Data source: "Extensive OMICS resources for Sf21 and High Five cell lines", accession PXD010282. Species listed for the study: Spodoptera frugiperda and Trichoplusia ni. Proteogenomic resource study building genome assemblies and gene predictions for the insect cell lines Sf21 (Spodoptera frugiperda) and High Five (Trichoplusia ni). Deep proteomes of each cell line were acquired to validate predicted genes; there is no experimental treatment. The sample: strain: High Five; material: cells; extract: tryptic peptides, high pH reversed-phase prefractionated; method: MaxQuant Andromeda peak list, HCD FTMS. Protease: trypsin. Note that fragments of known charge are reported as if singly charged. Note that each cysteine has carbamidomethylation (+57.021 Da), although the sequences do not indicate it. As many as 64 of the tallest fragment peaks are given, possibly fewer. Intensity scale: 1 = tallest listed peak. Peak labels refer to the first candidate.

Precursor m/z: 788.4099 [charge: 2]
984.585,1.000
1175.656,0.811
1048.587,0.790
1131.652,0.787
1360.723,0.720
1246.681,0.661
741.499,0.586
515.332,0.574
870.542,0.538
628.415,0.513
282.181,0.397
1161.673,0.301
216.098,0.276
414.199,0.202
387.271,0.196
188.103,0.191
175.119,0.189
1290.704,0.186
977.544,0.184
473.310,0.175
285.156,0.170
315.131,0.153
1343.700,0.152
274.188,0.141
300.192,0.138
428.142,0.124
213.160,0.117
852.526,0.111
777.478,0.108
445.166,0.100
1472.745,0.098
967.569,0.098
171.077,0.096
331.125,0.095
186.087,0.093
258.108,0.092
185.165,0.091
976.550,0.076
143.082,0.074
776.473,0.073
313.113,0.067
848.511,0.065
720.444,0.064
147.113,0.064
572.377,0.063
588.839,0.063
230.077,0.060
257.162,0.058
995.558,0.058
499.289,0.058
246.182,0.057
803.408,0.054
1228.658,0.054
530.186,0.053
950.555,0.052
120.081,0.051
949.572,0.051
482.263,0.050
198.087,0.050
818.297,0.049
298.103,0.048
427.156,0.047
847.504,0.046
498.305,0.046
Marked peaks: 175.12 y1 +R; 274.19 y2 +V; 387.27 y3 +I; 515.33 y4 +Q; 628.42 y5 +I; 741.50 y6 +L; 870.54 y7 +E; 984.59 y8 +N; 1131.65 y9 +F; 1246.68 y10 +D; 1360.72 y11 +N; 216.10 b2 +NT; 445.17 b4 +ND; 257.16 y2-NH3; 498.31 y4-NH3; 852.53 y7-H2O; 1343.70 y11-NH3; 198.09 b2-H2O; 313.11 b3-NH3; 427.16 b4-H2O; 428.14 b4-NH3; 818.30 b7-NH3; 188.10 a2; 185.17 int(IV-CO); 213.16 int(IV); 230.08 int(ND); 331.13 int(TND); 120.08 immonium F
Assignment: NTNDFNELIQIVR
Reliability: 99%
Modified residues: none
Formula: C68H110N20O23
Calculated mass: 1574.8053 Da
Error: -0.0 ppm
Intensity explained: 59%
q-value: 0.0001